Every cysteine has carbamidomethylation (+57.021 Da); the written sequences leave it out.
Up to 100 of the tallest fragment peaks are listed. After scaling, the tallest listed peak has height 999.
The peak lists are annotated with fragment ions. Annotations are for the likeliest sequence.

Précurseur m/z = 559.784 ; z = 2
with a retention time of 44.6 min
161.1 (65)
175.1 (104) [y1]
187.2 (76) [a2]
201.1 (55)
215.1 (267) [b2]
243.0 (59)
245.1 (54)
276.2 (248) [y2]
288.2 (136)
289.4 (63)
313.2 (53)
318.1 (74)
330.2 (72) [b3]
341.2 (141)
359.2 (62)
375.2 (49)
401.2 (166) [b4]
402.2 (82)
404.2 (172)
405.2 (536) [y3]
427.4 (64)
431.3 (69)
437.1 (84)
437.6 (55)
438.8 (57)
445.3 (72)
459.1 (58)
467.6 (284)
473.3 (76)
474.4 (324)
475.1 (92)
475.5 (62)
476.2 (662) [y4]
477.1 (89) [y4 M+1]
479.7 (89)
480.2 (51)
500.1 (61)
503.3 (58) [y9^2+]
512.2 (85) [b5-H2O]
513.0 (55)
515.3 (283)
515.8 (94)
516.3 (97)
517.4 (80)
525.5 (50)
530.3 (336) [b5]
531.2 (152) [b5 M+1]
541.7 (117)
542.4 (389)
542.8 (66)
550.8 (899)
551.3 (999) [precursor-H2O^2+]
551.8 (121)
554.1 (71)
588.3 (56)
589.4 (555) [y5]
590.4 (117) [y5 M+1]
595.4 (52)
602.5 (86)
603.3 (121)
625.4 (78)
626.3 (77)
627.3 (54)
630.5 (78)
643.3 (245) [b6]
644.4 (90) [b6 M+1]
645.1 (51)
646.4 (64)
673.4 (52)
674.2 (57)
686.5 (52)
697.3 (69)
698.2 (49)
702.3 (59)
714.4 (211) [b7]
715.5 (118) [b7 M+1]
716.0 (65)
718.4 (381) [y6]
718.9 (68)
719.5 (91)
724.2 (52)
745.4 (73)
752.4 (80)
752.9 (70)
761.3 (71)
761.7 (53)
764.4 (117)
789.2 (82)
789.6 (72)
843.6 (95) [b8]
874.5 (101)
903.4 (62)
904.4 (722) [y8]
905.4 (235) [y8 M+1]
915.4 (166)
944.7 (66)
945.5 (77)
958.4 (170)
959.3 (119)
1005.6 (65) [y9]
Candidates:
- LTDAELAETR (0.99)
Matched intensity: 47%
Cleavages seen: 9 of 9
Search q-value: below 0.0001
Protein: Signal recognition particle SRP54 subunit M-domain domain-containing protein (AB1Y20_016434, A0AB34ICQ4)
Location: 130-139
Stretches of unproven order: none

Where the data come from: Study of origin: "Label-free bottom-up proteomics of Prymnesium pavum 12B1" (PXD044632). The sample was taken from Prymnesium parvum. The sample: strain: 12B1; material: lyophilized cell pellet; extract: tryptic peptides (urea/SDS lysate). The protein sample was treated with trypsin for digestion. Tandem mass spectra were obtained on Orbitrap Fusion by means of CID fragmentation. Low-resolution MS/MS; allow 0.5 m/z on fragment masses.